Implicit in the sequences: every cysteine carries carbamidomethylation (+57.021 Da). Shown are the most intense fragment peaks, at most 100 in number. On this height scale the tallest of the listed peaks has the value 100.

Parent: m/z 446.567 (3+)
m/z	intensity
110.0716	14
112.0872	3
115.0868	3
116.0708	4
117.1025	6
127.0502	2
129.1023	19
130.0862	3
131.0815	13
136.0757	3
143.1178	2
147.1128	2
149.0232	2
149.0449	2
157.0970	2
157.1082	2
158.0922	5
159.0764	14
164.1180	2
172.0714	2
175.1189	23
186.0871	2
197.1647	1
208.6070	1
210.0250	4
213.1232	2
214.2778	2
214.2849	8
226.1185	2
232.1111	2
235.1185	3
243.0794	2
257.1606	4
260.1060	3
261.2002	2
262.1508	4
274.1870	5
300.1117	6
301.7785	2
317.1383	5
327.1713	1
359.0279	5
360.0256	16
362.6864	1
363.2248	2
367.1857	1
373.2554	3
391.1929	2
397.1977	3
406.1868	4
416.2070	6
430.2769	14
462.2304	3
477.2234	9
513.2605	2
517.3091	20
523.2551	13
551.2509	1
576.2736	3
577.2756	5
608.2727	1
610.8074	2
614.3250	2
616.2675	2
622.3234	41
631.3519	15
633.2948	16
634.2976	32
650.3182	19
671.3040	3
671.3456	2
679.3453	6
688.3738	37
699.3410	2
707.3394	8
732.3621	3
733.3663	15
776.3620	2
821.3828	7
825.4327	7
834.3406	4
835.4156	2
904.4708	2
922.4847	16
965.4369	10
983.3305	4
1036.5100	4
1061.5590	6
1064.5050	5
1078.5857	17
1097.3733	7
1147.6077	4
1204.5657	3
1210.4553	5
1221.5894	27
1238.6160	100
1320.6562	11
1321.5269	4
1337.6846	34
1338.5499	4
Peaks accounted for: 110.0716 [imm H], 112.0872 [imm R-NH3], 129.1023 [int(GV-CO)], 157.0970 [int(GV)], 157.1082 [y1-H2O+], 158.0922 [y1-NH3+], 172.0714 [int(GN)], 175.1189 [y1+], 208.6070 [b3++], 232.1111 [a2+], 235.1185 [int(PH)], 257.1606 [y2-NH3+], 260.1060 [b2+], 274.1870 [y2+], 317.1383 [int(CR)], 373.2554 [y3+], 416.2070 [b3+], 430.2769 [y4+], 513.2605 [b4+], 517.3091 [y5+], 551.2509 [int(CRPH)], 610.8074 [y11-H2O++], 614.3250 [y6-NH3+], 622.3234 [a5+], 631.3519 [y6+], 633.2948 [b5-NH3+], 650.3182 [b5+], 671.3456 [y7-NH3+], 679.3453 [a6+], 688.3738 [y7+], 707.3394 [b6+], 821.3828 [b7+], 825.4327 [y8+], 904.4708 [y9-H2O+], 922.4847 [y9+], 965.4369 [b9+], 1036.5100 [a10+], 1061.5590 [y10-NH3+], 1064.5050 [b10+], 1078.5857 [y10+], 1221.5894 [y11-NH3+], 1238.6160 [y11+], 1337.6846 [parent+]
Candidates:
1) VCRPHGNSGVVR 0.99
PTMs: only the fixed ones
Elemental formula: C54H92N22O16S
Matched intensity: 66%
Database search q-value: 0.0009
Measured neutral mass: 1336.679 Da

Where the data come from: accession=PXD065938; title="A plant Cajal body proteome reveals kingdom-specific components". Sample: Nicotiana benthamiana. The sample: material: leaf; extract: streptavidin-enriched biotinylated proteins; treatment: biotin labelling; method: Q Exactive HF, top7; pooled peak list. Protease used: trypsin. The peak lists were processed by MaxQuant, which moves fragments of known charge to their 1+ m/z.